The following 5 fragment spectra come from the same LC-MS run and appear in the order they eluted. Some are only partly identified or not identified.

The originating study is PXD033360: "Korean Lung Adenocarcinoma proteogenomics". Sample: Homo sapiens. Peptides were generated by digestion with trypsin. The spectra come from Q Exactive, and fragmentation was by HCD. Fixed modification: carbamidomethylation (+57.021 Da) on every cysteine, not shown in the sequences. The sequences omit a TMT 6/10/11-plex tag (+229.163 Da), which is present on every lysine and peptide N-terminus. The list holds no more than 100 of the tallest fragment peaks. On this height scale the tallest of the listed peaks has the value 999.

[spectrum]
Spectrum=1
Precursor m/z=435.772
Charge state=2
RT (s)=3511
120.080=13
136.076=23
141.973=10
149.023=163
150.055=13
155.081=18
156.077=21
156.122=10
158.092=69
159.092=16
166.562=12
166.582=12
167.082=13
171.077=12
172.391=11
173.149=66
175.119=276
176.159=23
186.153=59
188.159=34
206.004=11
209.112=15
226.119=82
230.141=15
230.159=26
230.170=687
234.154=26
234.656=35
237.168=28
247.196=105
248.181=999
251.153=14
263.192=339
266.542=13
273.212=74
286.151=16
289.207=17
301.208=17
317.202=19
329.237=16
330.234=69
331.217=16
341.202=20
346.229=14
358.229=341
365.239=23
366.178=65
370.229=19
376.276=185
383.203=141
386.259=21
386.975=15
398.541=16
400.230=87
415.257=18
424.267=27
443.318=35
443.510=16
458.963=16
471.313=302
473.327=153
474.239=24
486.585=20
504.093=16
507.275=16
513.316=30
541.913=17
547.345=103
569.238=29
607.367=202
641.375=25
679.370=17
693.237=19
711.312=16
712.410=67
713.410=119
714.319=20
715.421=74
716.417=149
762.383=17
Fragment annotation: no assignments
Peptide matches: no peptide assigned

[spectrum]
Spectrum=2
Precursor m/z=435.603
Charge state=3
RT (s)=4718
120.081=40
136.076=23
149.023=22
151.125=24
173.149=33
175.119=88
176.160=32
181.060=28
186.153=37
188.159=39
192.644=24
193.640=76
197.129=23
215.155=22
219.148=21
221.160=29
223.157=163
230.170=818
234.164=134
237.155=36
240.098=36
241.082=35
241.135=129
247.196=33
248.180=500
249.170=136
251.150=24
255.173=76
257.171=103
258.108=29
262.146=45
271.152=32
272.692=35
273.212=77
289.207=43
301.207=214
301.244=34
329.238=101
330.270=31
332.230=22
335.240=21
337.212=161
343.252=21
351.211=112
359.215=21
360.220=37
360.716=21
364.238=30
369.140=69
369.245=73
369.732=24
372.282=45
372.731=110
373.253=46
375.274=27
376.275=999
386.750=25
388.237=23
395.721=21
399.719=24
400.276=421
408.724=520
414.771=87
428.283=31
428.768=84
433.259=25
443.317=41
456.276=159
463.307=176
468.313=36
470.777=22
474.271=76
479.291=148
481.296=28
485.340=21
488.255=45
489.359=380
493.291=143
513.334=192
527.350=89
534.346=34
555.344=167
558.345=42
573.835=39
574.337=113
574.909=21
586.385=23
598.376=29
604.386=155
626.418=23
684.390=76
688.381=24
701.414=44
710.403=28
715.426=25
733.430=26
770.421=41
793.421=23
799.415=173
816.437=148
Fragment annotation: y1 = 376.275, y2 = 489.359, y3 = 604.386, y4 = 733.430, b1++ = 193.640, b2++ = 237.155, b4 = 701.414, b4++ = 351.211, b5 = 816.437, b5++ = 408.724, b2-NH3 = 456.276, b3-NH3 = 555.344, b4-NH3 = 684.390, b5-NH3 = 799.415, b5-H2O++ = 399.719, intact tag = 230.170
Peptide matches:
  RSVEDLK, high
Formula: C51[13C]8H103N13[15N]2O17; Monoisotopic mass: 1303.7865 Da; Share of listed intensity explained: 42%

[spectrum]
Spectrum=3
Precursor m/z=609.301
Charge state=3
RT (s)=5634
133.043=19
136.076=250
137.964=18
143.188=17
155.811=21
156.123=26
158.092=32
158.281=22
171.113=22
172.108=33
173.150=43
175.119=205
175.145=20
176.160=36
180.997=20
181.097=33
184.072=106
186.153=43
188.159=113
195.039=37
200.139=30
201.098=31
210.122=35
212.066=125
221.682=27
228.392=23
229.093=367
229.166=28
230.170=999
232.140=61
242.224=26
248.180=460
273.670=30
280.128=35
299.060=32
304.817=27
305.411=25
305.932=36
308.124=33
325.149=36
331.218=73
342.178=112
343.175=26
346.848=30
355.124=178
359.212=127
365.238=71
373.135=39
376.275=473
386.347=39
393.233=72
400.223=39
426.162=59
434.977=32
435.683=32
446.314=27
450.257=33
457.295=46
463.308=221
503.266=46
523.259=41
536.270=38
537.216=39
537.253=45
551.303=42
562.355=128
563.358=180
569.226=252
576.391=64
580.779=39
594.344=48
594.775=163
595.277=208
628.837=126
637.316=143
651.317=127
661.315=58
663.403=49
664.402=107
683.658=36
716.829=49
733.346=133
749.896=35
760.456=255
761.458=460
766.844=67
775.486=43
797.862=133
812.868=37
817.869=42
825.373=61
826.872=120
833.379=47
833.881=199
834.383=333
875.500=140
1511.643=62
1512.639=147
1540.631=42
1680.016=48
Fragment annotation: no assignments
Peptide matches: none found

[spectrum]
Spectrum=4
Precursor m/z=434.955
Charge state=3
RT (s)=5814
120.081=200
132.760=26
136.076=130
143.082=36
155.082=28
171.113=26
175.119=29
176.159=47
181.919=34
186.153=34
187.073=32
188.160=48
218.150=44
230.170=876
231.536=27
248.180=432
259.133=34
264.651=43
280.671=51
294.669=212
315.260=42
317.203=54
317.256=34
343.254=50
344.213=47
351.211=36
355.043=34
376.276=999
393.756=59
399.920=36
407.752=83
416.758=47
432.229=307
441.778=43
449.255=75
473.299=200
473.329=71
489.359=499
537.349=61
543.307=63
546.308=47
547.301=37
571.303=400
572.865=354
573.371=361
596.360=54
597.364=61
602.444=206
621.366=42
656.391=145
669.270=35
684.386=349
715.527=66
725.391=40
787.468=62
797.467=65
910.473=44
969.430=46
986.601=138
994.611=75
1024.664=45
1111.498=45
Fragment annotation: y1 = 376.276, y2 = 489.359, y3 = 602.444, y4 = 715.527, b1 = 317.203, b2 = 432.229, b3++ = 294.669, b4++ = 351.211, b5++ = 407.752, b3-NH3 = 571.303, b4-NH3 = 684.386, b5-NH3 = 797.467, intact tag = 230.170
Peptide matches:
  SDRLLIK, high
Formula: C53[13C]8H109N13[15N]2O15; Monoisotopic mass: 1301.8437 Da; Share of listed intensity explained: 52%

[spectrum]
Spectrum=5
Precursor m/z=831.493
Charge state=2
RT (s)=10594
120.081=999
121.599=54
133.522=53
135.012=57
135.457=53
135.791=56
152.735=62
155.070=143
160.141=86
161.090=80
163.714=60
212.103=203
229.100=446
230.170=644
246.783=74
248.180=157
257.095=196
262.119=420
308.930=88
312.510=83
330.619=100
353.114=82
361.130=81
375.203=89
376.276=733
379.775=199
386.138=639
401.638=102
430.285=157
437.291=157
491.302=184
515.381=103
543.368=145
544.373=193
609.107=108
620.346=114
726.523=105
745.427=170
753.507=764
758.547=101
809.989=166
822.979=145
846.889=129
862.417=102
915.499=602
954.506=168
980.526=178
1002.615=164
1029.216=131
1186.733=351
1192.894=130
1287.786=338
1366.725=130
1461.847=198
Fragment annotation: no assignments
Peptide matches: unidentified